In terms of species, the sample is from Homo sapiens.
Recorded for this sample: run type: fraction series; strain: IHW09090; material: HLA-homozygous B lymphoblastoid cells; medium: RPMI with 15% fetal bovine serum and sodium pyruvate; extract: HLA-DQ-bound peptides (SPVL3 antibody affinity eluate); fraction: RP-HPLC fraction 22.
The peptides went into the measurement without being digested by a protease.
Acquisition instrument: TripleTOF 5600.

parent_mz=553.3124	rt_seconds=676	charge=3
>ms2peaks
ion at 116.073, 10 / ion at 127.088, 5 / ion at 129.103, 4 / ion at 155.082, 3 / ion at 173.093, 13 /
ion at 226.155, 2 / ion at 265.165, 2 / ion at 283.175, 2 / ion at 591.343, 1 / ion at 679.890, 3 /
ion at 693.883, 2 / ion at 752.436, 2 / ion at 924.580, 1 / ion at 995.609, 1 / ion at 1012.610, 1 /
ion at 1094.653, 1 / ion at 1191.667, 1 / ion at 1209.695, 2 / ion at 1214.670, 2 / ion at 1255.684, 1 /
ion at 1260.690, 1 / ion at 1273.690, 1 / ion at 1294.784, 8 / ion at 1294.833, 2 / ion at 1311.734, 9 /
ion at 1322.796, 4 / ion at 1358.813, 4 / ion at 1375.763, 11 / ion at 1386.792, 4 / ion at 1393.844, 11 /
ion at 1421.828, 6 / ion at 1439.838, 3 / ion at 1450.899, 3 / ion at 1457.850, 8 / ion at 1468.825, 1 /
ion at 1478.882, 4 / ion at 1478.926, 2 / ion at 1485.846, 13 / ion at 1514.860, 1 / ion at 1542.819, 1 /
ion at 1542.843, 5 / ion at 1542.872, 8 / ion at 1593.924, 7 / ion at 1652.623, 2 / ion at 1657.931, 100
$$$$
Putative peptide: GPKPLFRRM[Oxidation]SSLVGP
Match confidence: very likely
Matched intensity: 67%
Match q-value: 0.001
Source protein: B-lymphocyte antigen CD20 (MS4A1, P11836)
Location: 26-40
Observed mass: 1656.915 Da
Residues whose order the peaks leave open: G1-P2, P4-S11
Ion assignments: 116.07 y(1), 173.09 y(2), 1375.76 y(12), 752.44 y(13)^2, 155.08 b(2), 283.18 b(3), 1273.69 b(11), 1386.79 b(12), 693.88 b(12)^2, 1485.85 b(13), 1542.84 b(14), 1260.69 y(11)-H2O, 265.17 b(3)-H2O, 1209.70 b(11)-CH4SO, 1255.68 b(11)-H2O, 1468.83 b(13)-NH3, 127.09 a(2), 1457.85 a(13), 1657.93 parent